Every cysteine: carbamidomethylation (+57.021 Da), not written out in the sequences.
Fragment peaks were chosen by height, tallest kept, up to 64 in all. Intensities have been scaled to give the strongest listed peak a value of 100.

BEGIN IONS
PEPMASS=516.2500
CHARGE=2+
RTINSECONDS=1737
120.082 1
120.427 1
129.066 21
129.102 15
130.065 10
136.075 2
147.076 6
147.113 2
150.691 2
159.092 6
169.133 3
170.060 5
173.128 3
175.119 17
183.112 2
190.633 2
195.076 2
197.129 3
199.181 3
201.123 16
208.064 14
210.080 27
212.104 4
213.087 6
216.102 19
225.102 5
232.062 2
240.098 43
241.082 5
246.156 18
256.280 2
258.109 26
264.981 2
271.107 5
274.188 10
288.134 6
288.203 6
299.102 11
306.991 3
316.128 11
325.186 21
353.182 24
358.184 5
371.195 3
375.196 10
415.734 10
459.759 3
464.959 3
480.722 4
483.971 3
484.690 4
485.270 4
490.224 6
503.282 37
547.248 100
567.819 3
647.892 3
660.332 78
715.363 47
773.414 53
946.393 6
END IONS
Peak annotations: y1 +R 175.119 | y2 +A 246.156 | y3 +E 375.196 | y4 +D 490.224 | y5 +G 547.248 | y6 +L 660.332 | y7 +I 773.414 | b2 +EQ 258.109 | b3 +I 371.195 | b2-18 240.098 | b2-17 241.082 | b3-18 353.182
Putative IDs:
1) EQILGDEAR as its M+1 isotope 90%
Elemental formula: C42H71N13O17 | Backbone bonds with an ion: 7 of 8 | Species: Homo sapiens | Neutral mass: 1030.485 Da (M+1 peak)

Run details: The sample originates from Homo sapiens. Enzymatic digestion was performed using trypsin. Fragmentation type: HCD.